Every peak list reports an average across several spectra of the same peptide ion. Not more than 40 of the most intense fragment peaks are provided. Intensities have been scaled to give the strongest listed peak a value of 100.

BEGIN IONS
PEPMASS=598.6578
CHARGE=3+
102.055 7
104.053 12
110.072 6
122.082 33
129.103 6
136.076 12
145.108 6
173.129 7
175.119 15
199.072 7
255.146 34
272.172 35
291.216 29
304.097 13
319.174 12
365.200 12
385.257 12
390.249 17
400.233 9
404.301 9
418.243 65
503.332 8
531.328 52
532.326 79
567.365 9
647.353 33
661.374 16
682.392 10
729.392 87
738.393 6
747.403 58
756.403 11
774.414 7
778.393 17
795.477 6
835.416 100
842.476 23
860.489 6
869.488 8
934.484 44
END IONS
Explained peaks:
immonium E	102.055
immonium M	104.053
intact tag	145.108
y1+	175.119
y2-NH3+	255.146
y2+	272.172
internal GMD	304.097
b2+	319.174
y3+	385.257
a3+	390.249
b3-H2O+	400.233
b3+	418.243
a4+	503.332
b4+	531.328
y4+	532.326
y5+	647.353
b6-H2O+	729.392
b6+	747.403
y6+	778.393
y7+	835.416
b7-H2O+	842.476
b7+	860.489
y8+	934.484
Interpretation: [iTRAQ4plex]-SSVLESIVGMDFLPR
Chance of being right: 99%
PTMs: an iTRAQ 4-plex tag on the N-terminus
Calculated mass: 1792.9515 Da
Bond coverage: 12 of 14
Residues the ladder does not order: S1-S2, E5-S6

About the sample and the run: Derived from Plasmodium falciparum. The method of fragmentation was HCD.